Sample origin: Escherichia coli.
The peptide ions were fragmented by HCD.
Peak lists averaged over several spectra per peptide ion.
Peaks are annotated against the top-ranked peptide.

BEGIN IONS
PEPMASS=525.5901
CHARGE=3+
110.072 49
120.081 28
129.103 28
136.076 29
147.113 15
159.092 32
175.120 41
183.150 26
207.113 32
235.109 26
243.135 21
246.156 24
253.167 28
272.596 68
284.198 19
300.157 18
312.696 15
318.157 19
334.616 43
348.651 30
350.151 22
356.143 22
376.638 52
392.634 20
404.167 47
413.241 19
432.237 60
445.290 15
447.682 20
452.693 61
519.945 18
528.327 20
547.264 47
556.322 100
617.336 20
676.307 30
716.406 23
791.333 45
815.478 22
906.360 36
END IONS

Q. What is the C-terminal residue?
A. R, that is, arginine.

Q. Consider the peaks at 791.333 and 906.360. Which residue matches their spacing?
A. The difference is 115.027, which corresponds to aspartate (D), residue mass 115.027.

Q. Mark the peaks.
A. 159.092 [immonium W]; 175.120 [y(1)]; 246.156 [y(2)]; 253.167 [b(2)-NH3]; 432.237 [y(3)]; 528.327 [a(5)]; 547.264 [y(4)]; 556.322 [b(5)]; 676.307 [y(5)]; 791.333 [y(6)]; 906.360 [y(7)]

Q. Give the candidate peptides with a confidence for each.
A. IRTGQLDDEDWAR
P(correct): 99%
Other contenders: none in contention

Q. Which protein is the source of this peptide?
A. Replicative DNA helicase DnaB (dnaB, P0ACB0), residues 284 to 296.

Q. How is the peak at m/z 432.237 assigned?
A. The peak at m/z 432.237 is y(3): the last 3 residues (WAR), charge 1+.

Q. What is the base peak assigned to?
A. That peak, m/z 556.322, is b(5): the first 5 residues (IRTGQ), charge 1+.

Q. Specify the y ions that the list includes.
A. y1, y2, y3, y4, y5, y6 and y7.